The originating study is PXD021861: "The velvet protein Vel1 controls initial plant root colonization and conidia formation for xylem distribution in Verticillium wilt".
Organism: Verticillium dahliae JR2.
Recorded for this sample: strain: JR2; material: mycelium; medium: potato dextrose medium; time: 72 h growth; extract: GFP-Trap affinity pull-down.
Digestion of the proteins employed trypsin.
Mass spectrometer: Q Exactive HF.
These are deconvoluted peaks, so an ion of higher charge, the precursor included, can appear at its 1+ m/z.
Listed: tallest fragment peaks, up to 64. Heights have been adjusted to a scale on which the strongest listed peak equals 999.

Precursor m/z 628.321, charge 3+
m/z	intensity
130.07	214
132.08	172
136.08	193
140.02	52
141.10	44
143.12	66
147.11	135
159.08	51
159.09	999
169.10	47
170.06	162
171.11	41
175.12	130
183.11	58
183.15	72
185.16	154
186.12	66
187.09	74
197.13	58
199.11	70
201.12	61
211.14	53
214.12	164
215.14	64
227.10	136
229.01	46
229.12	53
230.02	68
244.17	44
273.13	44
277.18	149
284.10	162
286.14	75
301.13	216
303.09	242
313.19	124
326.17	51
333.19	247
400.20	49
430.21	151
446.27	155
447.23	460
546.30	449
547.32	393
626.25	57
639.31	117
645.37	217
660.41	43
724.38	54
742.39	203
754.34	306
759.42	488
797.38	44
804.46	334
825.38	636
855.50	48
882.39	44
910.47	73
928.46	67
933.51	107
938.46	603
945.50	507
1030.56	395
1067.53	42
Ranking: {"KAEYFDAIWNVVNWK": 0.99}
Chemical formula: C91H127N21O23
Explained intensity: 61%
Backbone bonds with an ion: 10 of 14
Neutral mass: 1881.941 Da
Residues whose order the peaks leave open: K1-F5
Fragment matches:
| m/z | ion |
|---|---|
| 136.08 | imm(Y) |
| 147.11 | y1 |
| 159.09 | imm(W) |
| 183.11 | b2-NH3 |
| 186.12 | internal NV-CO |
| 214.12 | internal NV |
| 273.13 | internal WN-CO |
| 301.13 | internal WN |
| 313.19 | internal NVV |
| 333.19 | y2 |
| 400.20 | internal WNV |
| 430.21 | y3-NH3 |
| 447.23 | y3 |
| 546.30 | y4 |
| 639.31 | b5 |
| 645.37 | y5 |
| 742.39 | y6-NH3 |
| 754.34 | b6 |
| 759.42 | y6 |
| 797.38 | a7 |
| 825.38 | b7 |
| 910.47 | a8 |
| 928.46 | y7-NH3 |
| 938.46 | b8 |
| 945.50 | y7 |